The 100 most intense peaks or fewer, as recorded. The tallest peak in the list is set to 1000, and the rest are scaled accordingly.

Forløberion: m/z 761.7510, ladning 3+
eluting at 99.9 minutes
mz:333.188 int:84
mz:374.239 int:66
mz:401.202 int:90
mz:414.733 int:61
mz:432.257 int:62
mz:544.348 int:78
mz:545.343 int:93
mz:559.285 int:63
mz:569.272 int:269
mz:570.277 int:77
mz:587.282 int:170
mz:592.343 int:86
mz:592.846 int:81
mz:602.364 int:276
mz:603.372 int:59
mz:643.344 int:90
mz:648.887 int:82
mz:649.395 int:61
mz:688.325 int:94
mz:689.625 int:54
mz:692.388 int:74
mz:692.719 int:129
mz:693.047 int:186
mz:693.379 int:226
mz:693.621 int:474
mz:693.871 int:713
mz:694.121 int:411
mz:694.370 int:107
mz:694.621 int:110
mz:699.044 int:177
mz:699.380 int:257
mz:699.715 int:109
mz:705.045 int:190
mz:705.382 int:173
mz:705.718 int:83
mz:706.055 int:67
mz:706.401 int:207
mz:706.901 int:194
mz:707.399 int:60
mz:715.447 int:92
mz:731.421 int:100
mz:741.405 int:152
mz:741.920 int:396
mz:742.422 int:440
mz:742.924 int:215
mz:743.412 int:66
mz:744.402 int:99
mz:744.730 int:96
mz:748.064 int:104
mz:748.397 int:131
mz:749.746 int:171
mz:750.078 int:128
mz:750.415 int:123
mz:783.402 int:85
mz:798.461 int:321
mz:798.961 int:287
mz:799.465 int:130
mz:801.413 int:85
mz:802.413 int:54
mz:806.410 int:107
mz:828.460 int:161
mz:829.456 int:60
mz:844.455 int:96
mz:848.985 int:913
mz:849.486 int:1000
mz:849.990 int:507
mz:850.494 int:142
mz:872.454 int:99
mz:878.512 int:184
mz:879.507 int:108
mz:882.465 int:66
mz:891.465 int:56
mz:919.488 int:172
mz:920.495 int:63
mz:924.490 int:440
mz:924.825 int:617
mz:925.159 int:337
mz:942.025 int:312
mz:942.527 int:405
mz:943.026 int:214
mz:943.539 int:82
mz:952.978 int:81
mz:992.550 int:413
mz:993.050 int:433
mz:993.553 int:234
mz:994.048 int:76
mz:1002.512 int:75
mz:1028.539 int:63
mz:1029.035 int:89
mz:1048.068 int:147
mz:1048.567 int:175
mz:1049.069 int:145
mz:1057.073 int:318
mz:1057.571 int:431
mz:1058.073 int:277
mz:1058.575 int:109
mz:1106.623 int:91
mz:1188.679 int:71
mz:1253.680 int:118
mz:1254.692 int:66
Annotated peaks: 602.364: y5, 828.460: y7, 414.733: y7++, 592.343: y10++, 648.887: y11++, 706.401: y12++, 741.920: y13++, 798.461: y14++, 848.985: y15++, 942.025: y16++, 992.550: y17++, 1057.073: y18++, 705.045: y18+++, 401.202: b4, 587.282: b5, 688.325: b6, 801.413: b7, 872.454: b8, 1048.068: y18-H2O++, 569.272: b5-H2O, 783.402: b7-H2O, 559.285: a5, 844.455: a8, 570.277: b5-H2O isotope, 592.846: y10++ isotope, 603.372: y5 isotope, 705.382: y18+++ isotope, 705.718: y18+++ 2nd isotope, 706.055: y18+++ 3rd isotope, 706.901: y12++ isotope, 707.399: y12++ 2nd isotope, 742.422: y13++ isotope, 742.924: y13++ 2nd isotope, 798.961: y14++ isotope, 799.465: y14++ 2nd isotope, 802.413: b7 isotope, 849.486: y15++ isotope, 849.990: y15++ 2nd isotope, 850.494: y15++ 3rd isotope, 942.527: y16++ isotope, 943.026: y16++ 2nd isotope, 993.050: y17++ isotope, 993.553: y17++ 2nd isotope, 994.048: y17++ 3rd isotope, 1048.567: y18-H2O++ isotope, 1049.069: y18-H2O++ 2nd isotope, 1057.571: y18++ isotope, 1058.073: y18++ 2nd isotope, 1058.575: y18++ 3rd isotope
ID: GIETWTLADINLKPEWVGLK (almost certain, 99%)
Formula: C107H167N25O30 | Calculated mass: 2282.2311 Da | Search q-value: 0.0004

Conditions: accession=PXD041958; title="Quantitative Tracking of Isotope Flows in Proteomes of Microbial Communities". Sample details: organism: acid mine drainage microbial community; material: biofilm; time: time point 0; setting: laboratory bioreactor, 40 °C, aerobic. Protease for the digest: trypsin. MS/MS on LTQ Orbitrap Velos, fragmentation by CID.